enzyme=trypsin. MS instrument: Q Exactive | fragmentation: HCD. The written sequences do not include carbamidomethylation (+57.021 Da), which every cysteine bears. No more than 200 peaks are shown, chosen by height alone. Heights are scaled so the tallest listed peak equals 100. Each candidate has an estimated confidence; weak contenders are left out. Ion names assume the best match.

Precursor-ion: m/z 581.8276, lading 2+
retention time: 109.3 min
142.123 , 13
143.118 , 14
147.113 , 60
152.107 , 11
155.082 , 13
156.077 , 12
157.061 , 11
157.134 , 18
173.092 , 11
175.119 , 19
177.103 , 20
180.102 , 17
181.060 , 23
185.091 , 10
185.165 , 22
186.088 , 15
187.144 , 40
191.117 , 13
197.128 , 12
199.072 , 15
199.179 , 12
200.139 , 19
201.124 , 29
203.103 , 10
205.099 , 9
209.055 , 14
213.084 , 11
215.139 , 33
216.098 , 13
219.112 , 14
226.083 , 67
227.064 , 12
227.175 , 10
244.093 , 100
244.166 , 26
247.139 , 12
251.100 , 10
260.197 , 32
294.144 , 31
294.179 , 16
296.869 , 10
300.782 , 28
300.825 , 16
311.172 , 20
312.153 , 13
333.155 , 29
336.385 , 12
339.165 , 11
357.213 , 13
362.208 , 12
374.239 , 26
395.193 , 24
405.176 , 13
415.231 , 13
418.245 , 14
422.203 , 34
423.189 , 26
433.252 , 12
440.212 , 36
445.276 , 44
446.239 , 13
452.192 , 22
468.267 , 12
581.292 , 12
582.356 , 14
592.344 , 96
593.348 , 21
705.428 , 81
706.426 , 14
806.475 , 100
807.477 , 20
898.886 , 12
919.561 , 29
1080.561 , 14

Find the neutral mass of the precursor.
From (m/z − 1.00728) × 2 we get 1161.641 Da.

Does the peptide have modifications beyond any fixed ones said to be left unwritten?
No.

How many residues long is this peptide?
Number of residues: 10.

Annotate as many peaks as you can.
y1 +K = 147.113; y2 +I = 260.197; y3 +N = 374.239; y4 +A = 445.276; y5 +F = 592.344; y6 +L = 705.428; y7 +T = 806.475; y8 +L = 919.561; b2 +EN = 244.093; y3-NH3 = 357.213; b2-H2O = 226.083; b2-NH3 = 227.064; b3-H2O = 339.165; b4-H2O = 440.212; a2 = 216.098; internal-AN = 186.088; internal-LT-CO = 187.144; internal-FA-CO = 191.117; internal-LT-H2O = 197.128; internal-LT = 215.139; internal-FA = 219.112; internal-FAN = 333.155; internal-TLF = 362.208; internal-LFAN = 446.239; y5 13C = 593.348; y6 13C = 706.426; y7 13C = 807.477

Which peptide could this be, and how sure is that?
  ENLTLFANIK, probability 99%

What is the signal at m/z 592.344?
The peak at m/z 592.344 is assigned to y5, which represents the last 5 residues (FANIK), charge 1+.

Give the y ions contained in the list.
y1, y2, y3, y4, y5, y6, y7 and y8.

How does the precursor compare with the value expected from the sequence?
Computed m/z 581.8270, giving +1.1 ppm error.

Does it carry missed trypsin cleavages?
Count: 0.